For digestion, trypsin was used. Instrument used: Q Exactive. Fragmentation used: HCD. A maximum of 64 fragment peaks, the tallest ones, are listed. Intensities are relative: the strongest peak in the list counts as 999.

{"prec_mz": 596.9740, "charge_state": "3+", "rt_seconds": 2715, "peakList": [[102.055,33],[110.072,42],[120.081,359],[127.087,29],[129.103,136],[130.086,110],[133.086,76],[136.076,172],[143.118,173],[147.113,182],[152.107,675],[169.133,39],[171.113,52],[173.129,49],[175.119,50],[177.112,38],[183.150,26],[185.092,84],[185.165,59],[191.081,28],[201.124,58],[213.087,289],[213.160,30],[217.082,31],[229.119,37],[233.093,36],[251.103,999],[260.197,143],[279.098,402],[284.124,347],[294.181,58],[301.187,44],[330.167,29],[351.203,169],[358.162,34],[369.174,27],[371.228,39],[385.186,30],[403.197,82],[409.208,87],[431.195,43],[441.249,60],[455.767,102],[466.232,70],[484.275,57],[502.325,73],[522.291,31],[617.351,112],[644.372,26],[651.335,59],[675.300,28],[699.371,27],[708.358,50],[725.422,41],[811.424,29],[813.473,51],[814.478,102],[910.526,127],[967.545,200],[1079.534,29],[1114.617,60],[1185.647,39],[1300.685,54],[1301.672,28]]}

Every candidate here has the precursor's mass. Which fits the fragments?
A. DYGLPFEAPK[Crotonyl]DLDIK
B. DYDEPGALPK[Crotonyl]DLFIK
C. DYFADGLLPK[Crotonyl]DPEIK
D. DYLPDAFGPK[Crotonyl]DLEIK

Best fit: D

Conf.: 0.99
Interpreted peaks: a2 = 251.103, b2 = 279.098, imm F = 120.081, internal-PDA = 284.124, internal-PD = 213.087, y8 = 967.545, y1 = 147.113, imm Y = 136.076, internal-GPK[Crotonyl] = 351.203, y2 = 260.197, y1-H2O = 129.103, y7 = 910.526, y5 = 617.351, y1-NH3 = 130.086, y7++ = 455.767, internal-PK[Crotonyl]D = 409.208, internal-PD-CO = 185.092, y4 = 502.325, internal-GPK[Crotonyl]D = 466.232, y9 = 1114.617, internal-PK[Crotonyl]DLE = 651.335, internal-PK[Crotonyl] = 294.181, internal-DL-CO = 201.124, y8++ = 484.275, y11 = 1300.685, y6 = 813.473, internal-PDAF = 431.195, y3-H2O = 371.228, y10 = 1185.647, internal-DL = 229.119, internal-DLE = 358.162, imm E = 102.055, internal-PK[Crotonyl]DL = 522.291, b6 = 675.300, y12++ = 699.371